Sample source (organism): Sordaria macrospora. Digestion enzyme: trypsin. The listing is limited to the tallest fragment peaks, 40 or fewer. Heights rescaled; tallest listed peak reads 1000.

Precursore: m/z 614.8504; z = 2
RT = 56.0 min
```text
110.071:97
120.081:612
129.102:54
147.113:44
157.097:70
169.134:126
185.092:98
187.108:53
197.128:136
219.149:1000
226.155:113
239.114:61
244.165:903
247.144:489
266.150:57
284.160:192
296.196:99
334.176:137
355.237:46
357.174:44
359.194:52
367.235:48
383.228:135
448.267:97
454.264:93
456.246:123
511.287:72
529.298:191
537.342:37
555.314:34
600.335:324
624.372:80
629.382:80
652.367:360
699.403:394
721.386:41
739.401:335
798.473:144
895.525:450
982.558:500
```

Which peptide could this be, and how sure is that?
1) FVSPVVAGLDPK, 99%

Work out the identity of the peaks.
y1 147.113
y2 244.165
y3 359.194
y5 529.298
y6 600.335
y7 699.403
y8 798.473
y9 895.525
y9²⁺ 448.267
y10 982.558
b2 247.144
b3 334.176
y1-H2O 129.102
y2-H2O 226.155
y4-H2O 454.264
y5-H2O 511.287
a2 219.149
internal SP-CO 157.097
internal PV-CO 169.134
internal SP 185.092
internal VS 187.108
internal PV 197.128
internal VSP-H2O 266.150
internal VSP 284.160
internal PVV 296.196
internal AGLD 357.174
internal PVVA 367.235
internal VSPV 383.228
internal PVVAGL 537.342
immonium F 120.081